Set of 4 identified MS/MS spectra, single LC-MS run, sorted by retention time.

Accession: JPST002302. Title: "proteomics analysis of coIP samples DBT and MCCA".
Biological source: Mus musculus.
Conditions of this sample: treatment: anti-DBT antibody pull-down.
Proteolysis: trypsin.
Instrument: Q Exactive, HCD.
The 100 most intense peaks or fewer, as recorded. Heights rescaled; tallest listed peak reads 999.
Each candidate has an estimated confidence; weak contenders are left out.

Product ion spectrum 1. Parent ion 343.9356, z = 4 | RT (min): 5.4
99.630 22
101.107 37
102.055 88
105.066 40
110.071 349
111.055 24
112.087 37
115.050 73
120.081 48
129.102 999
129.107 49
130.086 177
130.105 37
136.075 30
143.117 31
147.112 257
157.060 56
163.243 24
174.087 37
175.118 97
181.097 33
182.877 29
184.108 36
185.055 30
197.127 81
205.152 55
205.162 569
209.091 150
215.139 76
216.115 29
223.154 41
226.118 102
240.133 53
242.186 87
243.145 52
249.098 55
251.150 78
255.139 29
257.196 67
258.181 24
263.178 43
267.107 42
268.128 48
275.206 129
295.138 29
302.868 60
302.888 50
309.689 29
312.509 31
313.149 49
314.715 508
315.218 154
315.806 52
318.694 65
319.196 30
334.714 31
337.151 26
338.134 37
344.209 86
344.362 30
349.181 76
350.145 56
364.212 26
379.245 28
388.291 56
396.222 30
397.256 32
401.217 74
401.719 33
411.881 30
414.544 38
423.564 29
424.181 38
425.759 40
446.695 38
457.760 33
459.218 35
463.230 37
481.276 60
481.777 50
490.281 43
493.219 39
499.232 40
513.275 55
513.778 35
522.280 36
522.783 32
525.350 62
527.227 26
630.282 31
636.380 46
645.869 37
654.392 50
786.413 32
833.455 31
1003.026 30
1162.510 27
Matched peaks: 129.102 (y1-H2O) | 110.071 (Imm-H) | 147.112 (y1) | 130.086 (y1-NH3) | 275.206 (y2) | 102.055 (Imm-E) | 401.217 (y6^2+) | 257.196 (y2-H2O) | 318.694 (y5-H2O^2+) | 525.350 (y4) | 388.291 (y3) | 513.275 (y8-H2O^2+) | 654.392 (y5) | 313.149 (b3-NH3) | 636.380 (y5-H2O) | 263.178 (y4^2+) | 490.281 (y8-CH4SO^2+) | 425.759 (y7-CH4SO^2+) | 493.219 (b8^2+) | 101.107 (Imm-K) | 174.087 (a2) | 130.105 (y1-H2O iso1) | 522.280 (y8^2+) | 459.218 (b4) | 513.778 (y8-H2O^2+ iso1) | 401.719 (y6^2+ iso1) | 457.760 (y7^2+) | 522.783 (y8^2+ iso1) | 185.055 (b2-NH3) | 319.196 (y5-H2O^2+ iso1) | 379.245 (int. HIK) | 527.227 (int. IM(ox)EH) | 258.181 (y2-NH3)
Putative peptide: SNKEIM(ox)EHIKK [secure, 99%]

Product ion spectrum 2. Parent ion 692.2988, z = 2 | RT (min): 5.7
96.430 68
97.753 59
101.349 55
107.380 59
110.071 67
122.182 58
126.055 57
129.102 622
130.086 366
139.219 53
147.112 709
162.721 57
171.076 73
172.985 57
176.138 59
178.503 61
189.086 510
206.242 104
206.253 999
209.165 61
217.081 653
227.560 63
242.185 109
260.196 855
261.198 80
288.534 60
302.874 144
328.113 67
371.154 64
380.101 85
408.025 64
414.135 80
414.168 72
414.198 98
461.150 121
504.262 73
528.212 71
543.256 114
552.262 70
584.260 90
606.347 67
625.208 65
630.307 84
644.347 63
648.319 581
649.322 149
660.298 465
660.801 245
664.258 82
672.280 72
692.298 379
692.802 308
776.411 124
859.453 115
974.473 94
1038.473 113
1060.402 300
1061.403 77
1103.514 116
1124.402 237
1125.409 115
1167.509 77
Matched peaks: 260.196 (y2) | 147.112 (y1) | 217.081 (b2) | 129.102 (y1-H2O) | 648.319 (y6) | 189.086 (a2) | 660.298 (prec-CH4SO^2+) | 692.298 (prec^2+) | 130.086 (y1-NH3) | 692.802 (prec^2+ iso1) | 1060.402 (b10-CH4SO) | 660.801 (prec-CH4SO^2+ iso1) | 1124.402 (b10) | 649.322 (y6 iso1) | 776.411 (y7) | 461.150 (b4) | 1103.514 (y10-CH4SO) | 1125.409 (b10 iso1) | 859.453 (y8-CH4SO) | 1038.473 (y9) | 242.185 (y2-H2O) | 974.473 (y9-CH4SO) | 584.260 (y10^2+) | 630.307 (y6-H2O) | 261.198 (y2 iso1) | 1061.403 (b10-CH4SO iso1) | 1167.509 (y10) | 504.262 (y4) | 672.280 (b6-CH4SO) | 552.262 (y10-CH4SO^2+) | 328.113 (b3-H2O)
Putative peptide: SEEDM(ox)KGSEDLK [secure, 99%]

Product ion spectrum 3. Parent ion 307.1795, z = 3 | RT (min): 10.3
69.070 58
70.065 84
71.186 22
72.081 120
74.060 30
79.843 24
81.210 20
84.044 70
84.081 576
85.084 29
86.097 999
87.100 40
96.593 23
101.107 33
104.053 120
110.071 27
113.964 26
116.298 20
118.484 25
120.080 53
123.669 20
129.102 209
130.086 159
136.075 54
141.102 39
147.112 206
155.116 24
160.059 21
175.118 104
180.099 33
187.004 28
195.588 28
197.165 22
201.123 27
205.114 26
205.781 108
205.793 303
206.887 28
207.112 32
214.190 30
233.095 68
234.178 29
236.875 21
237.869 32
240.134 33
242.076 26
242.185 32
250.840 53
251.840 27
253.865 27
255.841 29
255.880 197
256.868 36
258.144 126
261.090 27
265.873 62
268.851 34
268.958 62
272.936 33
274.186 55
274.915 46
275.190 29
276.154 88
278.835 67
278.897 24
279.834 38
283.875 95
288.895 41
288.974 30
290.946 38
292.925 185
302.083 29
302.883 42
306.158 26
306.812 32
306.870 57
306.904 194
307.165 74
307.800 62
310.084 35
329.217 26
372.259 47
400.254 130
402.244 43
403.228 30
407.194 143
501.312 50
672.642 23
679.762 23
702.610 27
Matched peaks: 86.097 (Imm-L/I) | 84.081 (Imm-K-NH3) | 129.102 (y1-H2O) | 147.112 (y1) | 130.086 (y1-NH3) | 407.194 (y3) | 400.254 (b4) | 258.144 (y2-H2O) | 104.053 (Imm-M) | 276.154 (y2) | 84.044 (Imm-E-H2O) | 372.259 (a4) | 87.100 (Imm-L/I iso1) | 101.107 (a1) | 242.185 (b2) | 214.190 (a2) | 74.060 (y1^2+) | 85.084 (Imm-K-NH3 iso1) | 195.588 (y3-NH3^2+) | 329.217 (b3)
Putative peptide: KLSAIMEK [secure, 98%]

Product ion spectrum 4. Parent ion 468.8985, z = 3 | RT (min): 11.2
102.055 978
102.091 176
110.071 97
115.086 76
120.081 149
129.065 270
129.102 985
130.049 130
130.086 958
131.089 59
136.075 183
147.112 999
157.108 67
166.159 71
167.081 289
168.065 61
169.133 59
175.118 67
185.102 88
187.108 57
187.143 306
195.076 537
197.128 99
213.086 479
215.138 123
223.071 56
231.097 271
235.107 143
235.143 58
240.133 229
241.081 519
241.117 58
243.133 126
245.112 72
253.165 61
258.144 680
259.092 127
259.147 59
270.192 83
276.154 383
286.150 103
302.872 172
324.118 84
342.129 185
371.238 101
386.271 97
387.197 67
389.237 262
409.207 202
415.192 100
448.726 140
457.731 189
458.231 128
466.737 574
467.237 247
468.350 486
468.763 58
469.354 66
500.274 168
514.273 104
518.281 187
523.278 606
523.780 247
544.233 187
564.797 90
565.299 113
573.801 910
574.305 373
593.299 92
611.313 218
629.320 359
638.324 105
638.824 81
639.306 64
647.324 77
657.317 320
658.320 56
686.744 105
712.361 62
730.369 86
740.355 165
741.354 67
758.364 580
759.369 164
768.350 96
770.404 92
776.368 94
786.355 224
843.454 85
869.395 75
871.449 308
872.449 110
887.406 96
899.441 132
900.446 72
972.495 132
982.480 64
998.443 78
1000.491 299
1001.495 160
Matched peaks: 147.112 (y1) | 129.102 (y1-H2O) | 102.055 (a1) | 130.086 (y1-NH3) | 573.801 (y9^2+) | 258.144 (y2-H2O) | 523.278 (y8^2+) | 758.364 (b6) | 466.737 (y7^2+) | 241.081 (b2-H2O) | 276.154 (y2) | 574.305 (y9^2+ iso1) | 629.320 (b5) | 187.143 (int. TL-CO) | 231.097 (a2) | 389.237 (y3) | 467.237 (y7^2+ iso1) | 523.780 (y8^2+ iso1) | 611.313 (b5-H2O) | 457.731 (y7-H2O^2+) | 518.281 (y4) | 544.233 (int. REEE) | 342.129 (b3-H2O) | 500.274 (y4-H2O) | 740.355 (b6-H2O) | 759.369 (b6 iso1) | 458.231 (y7-H2O^2+ iso1) | 259.092 (b2) | 243.133 (int. EL) | 215.138 (int. TL) | 565.299 (y9-H2O^2+ iso1) | 638.324 (y10^2+) | 514.273 (y8-H2O^2+) | 286.150 (int. RE) | 371.238 (int. TLR) | 415.192 (int. REE) | 197.128 (int. TL-H2O) | 887.406 (b7) | 776.368 (y6) | 564.797 (y9-H2O^2+) | 730.369 (a6) | 270.192 (int. LR) | 638.824 (y10^2+ iso1) | 998.443 (b8-H2O) | 647.324 (y5) | 869.395 (b7-H2O) | 741.354 (b6-H2O iso1) | 259.147 (y2-H2O iso1) | 131.089 (y1-NH3 iso1)
Putative peptide: EETLREEELEK [secure, 99%]